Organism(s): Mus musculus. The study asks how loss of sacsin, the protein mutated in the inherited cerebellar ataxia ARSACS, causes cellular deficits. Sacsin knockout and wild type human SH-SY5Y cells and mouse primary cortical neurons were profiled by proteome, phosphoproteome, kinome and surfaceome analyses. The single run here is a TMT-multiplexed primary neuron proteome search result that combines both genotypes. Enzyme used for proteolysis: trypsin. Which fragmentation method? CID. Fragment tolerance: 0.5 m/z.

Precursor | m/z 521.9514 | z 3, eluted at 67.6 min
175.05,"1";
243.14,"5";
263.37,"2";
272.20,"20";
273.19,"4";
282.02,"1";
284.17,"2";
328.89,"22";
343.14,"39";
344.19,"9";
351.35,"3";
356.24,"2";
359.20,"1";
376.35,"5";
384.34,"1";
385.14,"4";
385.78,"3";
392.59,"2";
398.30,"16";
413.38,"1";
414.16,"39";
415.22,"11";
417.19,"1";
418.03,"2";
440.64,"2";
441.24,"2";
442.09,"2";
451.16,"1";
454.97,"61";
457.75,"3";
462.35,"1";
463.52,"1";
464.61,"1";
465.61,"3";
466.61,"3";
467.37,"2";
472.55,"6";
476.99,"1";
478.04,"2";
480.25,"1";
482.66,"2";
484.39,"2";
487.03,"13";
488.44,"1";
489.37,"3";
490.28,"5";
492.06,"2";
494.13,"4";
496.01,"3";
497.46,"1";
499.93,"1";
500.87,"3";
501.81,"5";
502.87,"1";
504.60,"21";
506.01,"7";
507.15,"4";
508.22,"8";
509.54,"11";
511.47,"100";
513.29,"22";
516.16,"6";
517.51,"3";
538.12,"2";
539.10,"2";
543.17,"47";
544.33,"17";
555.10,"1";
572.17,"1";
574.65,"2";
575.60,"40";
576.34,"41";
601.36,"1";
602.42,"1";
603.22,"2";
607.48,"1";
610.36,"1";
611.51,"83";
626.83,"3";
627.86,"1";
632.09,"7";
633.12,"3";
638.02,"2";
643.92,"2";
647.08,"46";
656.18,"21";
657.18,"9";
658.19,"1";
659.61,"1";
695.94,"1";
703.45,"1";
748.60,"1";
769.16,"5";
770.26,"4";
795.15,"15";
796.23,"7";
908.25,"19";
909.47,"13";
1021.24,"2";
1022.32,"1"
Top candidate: [TMT6plex]-EC[Carbamidomethyl]IYILEAAPR
Estimated confidence: firm, 99%
PTMs: a TMT 6/10/11-plex tag on the N-terminus and carbamidomethylation on C2 | Share of listed intensity explained: 68% | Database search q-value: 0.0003 | Taxon: Mus musculus | Precursor neutral mass: 1562.832 Da | Residues whose order the peaks leave open: E1-I3, P10-R11
Annotation: 272.20 = y2 or y5^2, 328.89 = y6^2, 343.14 = y3, 385.14 = y7^2, 398.30 = b4^2, 414.16 = y4, 415.22 = y4 13C, 454.97 = b5^2, 466.61 = y8^2, 511.47 = b6^2, 543.17 = y5, 544.33 = y5 13C, 575.60 = b7^2, 611.51 = b8^2, 632.09 = b3, 633.12 = b3 13C, 647.08 = b9^2, 656.18 = y6, 657.18 = y6 13C, 795.15 = b4, 796.23 = b4 13C, 908.25 = b5